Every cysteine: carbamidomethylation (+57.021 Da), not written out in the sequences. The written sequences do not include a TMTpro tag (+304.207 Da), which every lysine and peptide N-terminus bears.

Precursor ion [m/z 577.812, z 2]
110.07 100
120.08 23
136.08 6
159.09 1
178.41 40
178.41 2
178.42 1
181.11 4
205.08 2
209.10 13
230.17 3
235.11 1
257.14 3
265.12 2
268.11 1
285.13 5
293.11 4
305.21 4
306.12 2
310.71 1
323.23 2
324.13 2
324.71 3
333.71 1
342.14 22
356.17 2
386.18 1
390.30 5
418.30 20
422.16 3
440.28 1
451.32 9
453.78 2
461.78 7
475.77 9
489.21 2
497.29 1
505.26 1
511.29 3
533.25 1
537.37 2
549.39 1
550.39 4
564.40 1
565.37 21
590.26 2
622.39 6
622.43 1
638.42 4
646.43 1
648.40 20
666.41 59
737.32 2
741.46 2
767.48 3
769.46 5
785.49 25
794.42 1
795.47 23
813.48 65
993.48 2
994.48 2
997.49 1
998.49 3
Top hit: LFTFHAD
Match confidence: 99%
Close rivals: nothing close
Mods: only the fixed ones
Molecular formula: C49[13C]7H80N10[15N]2O14
Calculated monoisotopic mass: 1153.6092 Da
Backbone bonds with an ion: 6 of 6
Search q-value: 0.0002
Precursor neutral mass: 1153.609 Da
Cleavage: one end was not made by the enzyme
Order not fixed by the main ion series: none
Interpreted peaks:
205.08 y2
342.14 y3
489.21 y4
590.26 y5
737.32 y6
418.30 b1
565.37 b2
666.41 b3
813.48 b4
475.77 b5²⁺
511.29 b6²⁺
324.13 y3-H2O
648.40 b3-H2O
795.47 b4-H2O
390.30 a1
537.37 a2
638.42 a3
785.49 a4
181.11 int. HA-CO
209.10 int. HA
257.14 int. FH-CO
285.13 int. FH
356.17 int. FHA
386.18 int. TFH
533.25 int. FTFH
110.07 immonium H
120.08 immonium F
305.21 whole tag

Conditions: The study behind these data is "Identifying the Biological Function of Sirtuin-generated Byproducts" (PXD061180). The sample originates from Homo sapiens. Sample conditions: strain: HCT116; material: cell lysate; extract: soluble fraction after 48-58 °C heat gradient; multiplexed treatments: water control, O-acetyl-ADP-ribose, ADP-ribose, nicotinamide, NAD, AMP (1 mM each). The peptides come from proteins digested with trypsin. Acquired on Orbitrap Fusion Lumos with HCD.